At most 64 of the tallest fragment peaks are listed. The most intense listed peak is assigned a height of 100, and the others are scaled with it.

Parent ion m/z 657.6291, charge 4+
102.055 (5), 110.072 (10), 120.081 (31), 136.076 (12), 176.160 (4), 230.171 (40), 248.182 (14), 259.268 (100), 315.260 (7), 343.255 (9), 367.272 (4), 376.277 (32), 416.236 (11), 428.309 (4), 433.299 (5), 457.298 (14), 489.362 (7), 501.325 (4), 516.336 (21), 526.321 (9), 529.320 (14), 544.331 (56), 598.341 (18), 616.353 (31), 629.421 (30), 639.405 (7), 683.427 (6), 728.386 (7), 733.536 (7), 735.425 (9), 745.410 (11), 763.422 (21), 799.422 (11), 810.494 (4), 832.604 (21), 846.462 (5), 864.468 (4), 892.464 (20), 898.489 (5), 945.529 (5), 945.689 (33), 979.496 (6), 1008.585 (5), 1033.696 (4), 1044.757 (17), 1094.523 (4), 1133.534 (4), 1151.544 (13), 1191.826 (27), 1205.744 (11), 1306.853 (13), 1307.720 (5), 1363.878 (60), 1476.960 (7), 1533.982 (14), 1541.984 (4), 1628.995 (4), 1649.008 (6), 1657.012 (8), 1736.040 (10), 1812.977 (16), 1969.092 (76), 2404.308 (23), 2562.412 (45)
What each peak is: {"376.277": "y1", "733.536": "y2", "367.272": "y2++", "832.604": "y3", "945.689": "y4", "1044.757": "y5", "1191.826": "y6", "1306.853": "y7", "1363.878": "y8", "1476.960": "y9", "1533.982": "y10", "1649.008": "y11", "1736.040": "y12", "416.236": "b2", "529.320": "b3", "616.353": "b4", "763.422": "b5", "892.464": "b6", "979.496": "b7", "1094.523": "b8", "1151.544": "b9", "598.341": "b4-H2O", "745.410": "b5-H2O", "1133.534": "b9-H2O", "501.325": "a3", "735.425": "a5", "864.468": "a6", "102.055": "imm. E", "120.081": "imm. F", "230.171": "intact tag"}
Best match: [TMT6plex]-GEISFESDGIGDFVIVK[TMT6plex]K[TMT6plex] 99%
Mods: a TMT 6/10/11-plex tag on the N-terminus, a TMT 6/10/11-plex tag on K17 and a TMT 6/10/11-plex tag on K18 | Molecular formula: C112[13C]12H198N23[15N]3O35 | Theoretical neutral mass: 2626.4827 Da | Precursor error: +1.8 ppm | Explained intensity: 48% | Bond coverage: 16 of 17 | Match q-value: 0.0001

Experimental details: Species: Bacillus subtilis PY79. Sample conditions: strain: PY79; material: mature spores; extract: high pH reversed-phase peptide fraction; fraction: 5. Proteolytic enzyme: trypsin. Spectra from Orbitrap Fusion.